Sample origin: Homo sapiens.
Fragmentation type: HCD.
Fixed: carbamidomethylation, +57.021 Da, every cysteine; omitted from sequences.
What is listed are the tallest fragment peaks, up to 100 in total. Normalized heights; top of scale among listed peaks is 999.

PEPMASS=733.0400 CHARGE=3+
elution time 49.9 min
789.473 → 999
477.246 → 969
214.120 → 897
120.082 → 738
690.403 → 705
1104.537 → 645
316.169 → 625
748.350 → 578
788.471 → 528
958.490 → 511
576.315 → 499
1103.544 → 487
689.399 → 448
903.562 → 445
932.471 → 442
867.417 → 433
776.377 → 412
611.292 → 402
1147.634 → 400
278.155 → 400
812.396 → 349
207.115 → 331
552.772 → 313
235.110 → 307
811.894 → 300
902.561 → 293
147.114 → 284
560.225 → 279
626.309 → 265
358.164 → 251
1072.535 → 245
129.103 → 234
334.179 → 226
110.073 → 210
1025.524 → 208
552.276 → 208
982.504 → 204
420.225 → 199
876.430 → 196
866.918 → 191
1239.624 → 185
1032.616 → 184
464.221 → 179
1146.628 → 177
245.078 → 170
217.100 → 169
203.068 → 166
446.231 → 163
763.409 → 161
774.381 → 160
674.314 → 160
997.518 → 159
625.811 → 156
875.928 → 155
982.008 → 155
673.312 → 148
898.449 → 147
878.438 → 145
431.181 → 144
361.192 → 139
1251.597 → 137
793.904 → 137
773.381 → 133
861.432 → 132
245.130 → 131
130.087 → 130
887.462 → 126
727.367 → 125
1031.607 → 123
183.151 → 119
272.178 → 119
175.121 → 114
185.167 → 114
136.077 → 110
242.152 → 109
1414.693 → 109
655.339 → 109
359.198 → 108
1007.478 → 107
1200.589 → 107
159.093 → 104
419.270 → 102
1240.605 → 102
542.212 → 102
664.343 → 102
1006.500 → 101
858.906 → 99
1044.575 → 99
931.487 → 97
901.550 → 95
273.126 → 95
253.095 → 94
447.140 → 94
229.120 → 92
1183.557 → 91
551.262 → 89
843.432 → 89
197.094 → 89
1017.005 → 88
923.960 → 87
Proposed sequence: FSVIQAHDVQNPLHFGEMK (0.99)
Chemical formula: C99H149N27O28S; Error: +8.9 ppm; Share of listed intensity explained: 41%; Bond coverage: 17 of 18; Source protein: Nuclear pore membrane glycoprotein 210 (NUP210, Q8TEM1); Protein positions: 511-529; Species: Homo sapiens
Labelled peaks: immonium H 110.073, immonium F 120.082, y1-H2O+ 129.103, y1-NH3+ 130.087, y1+ 147.114, a2+ 207.115, b2-H2O+ 217.100, b2+ 235.110, y2+ 278.155, b3-H2O+ 316.169, b3+ 334.179, y4+ 464.221, y5+ 611.292, precursor-NH3+++ 727.367, y6+ 748.350, y13++ 776.377, y14++ 811.894, y14++ iso1 812.396, y7-H2O+ 843.432, y7+ 861.432, y15-H2O++ 866.918, y15-NH3++ 867.417, y15++ 875.928, y15++ iso1 876.430, b8+ 898.449, y16-NH3++ 923.960, y16++ 932.471, y8+ 958.490, y17++ 982.008, y17++ iso1 982.504, b9+ 997.518, b18-H2O++ 1017.005, y18++ 1025.524, y9+ 1072.535, y10-NH3+ 1183.557, y10+ 1200.589, b11+ 1239.624, y12+ 1414.693